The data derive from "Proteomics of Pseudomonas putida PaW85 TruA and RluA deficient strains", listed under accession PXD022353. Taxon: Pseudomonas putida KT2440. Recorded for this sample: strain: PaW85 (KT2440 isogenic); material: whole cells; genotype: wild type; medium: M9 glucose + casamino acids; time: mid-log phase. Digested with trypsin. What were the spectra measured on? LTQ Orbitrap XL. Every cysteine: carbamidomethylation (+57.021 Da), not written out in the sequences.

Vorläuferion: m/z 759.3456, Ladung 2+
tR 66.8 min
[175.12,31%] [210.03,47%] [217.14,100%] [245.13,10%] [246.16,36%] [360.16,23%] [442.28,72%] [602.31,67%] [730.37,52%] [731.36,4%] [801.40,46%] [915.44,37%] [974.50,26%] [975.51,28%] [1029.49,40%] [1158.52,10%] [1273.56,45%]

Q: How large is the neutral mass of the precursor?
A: The m/z less the proton mass (1.00728), all multiplied by 2, is 1516.677 Da.

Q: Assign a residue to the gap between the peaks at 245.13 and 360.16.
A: Measured gap 115.03 versus residue mass 115.03: a match to aspartate (D).

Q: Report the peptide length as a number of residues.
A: Residue count: 13.

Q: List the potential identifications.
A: MLDENNAQCPVAR [confident, 99%]

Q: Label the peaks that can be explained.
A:
175.12 → y1 +R
246.16 → y2 +A
442.28 → y4 +PV
602.31 → y5 +C
730.37 → y6 +Q
801.40 → y7 +A
915.44 → y8 +N
1029.49 → y9 +N
1158.52 → y10 +E
1273.56 → y11 +D
245.13 → b2 +ML
360.16 → b3 +D
217.14 → a2

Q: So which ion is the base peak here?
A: m/z: 217.14 | Ion: a2 | Description: the first 2 residues (ML), charge 1+, minus CO